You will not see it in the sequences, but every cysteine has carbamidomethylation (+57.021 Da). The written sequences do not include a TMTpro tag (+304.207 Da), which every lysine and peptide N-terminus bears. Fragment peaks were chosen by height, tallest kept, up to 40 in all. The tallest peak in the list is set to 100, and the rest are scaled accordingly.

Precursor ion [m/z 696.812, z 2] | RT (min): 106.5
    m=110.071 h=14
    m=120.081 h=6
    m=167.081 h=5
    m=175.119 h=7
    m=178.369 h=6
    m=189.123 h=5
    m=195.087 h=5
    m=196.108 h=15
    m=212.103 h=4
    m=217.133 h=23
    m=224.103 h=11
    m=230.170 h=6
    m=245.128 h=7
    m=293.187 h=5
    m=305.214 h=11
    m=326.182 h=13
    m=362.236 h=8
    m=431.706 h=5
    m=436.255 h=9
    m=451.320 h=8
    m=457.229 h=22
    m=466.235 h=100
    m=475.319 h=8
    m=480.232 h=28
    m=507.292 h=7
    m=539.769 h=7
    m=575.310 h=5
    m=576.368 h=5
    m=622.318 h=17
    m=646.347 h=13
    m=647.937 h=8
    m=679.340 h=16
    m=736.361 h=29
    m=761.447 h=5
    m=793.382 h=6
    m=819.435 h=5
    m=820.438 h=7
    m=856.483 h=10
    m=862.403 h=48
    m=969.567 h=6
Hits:
1) MADGGGS[+79.9663]PFLG (secure, 99%)
PTMs: phosphorylation on S7
Calculated monoisotopic mass: 1391.6117 Da
Share of listed intensity explained: 29%
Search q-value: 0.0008
Protein match: Vinexin (Sorbs3, Q9R1Z8)
Order not fixed by the main ion series: S7-F9, L10-G11
Matched peaks:
    m=110.071 h=14 none
    m=120.081 h=6 immonium F
    m=167.081 h=5 none
    m=175.119 h=7 none
    m=178.369 h=6 none
    m=189.123 h=5 y_2
    m=195.087 h=5 none
    m=196.108 h=15 none
    m=212.103 h=4 none
    m=217.133 h=23 none
    m=224.103 h=11 none
    m=230.170 h=6 none
    m=245.128 h=7 none
    m=293.187 h=5 none
    m=305.214 h=11 intact tag
    m=326.182 h=13 none
    m=362.236 h=8 none
    m=431.706 h=5 none
    m=436.255 h=9 b_1
    m=451.320 h=8 none
    m=457.229 h=22 none
    m=466.235 h=100 none
    m=475.319 h=8 none
    m=480.232 h=28 none
    m=507.292 h=7 b_2
    m=539.769 h=7 none
    m=575.310 h=5 none
    m=576.368 h=5 none
    m=622.318 h=17 b_3
    m=646.347 h=13 none
    m=647.937 h=8 none
    m=679.340 h=16 b_4
    m=736.361 h=29 b_5
    m=761.447 h=5 none
    m=793.382 h=6 b_6
    m=819.435 h=5 none
    m=820.438 h=7 none
    m=856.483 h=10 none
    m=862.403 h=48 b_7-H3PO4
    m=969.567 h=6 none

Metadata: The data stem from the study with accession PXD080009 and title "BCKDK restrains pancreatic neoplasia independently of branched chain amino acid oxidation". Sampled organism(s): Mus musculus. Mouse pancreas tissue from a KRAS G12D PanIN model was analysed to study the role of BCKDK and BCKDH complex loss in pancreatic neoplasia. Phosphopeptides were enriched and quantified with TMT 16-plex labelling. Sample conditions: material: pancreas tissue; extract: phosphopeptide enrichment (Fe-NTA). Digestion was done with trypsin. How were the spectra acquired? On Orbitrap Fusion Lumos, using HCD.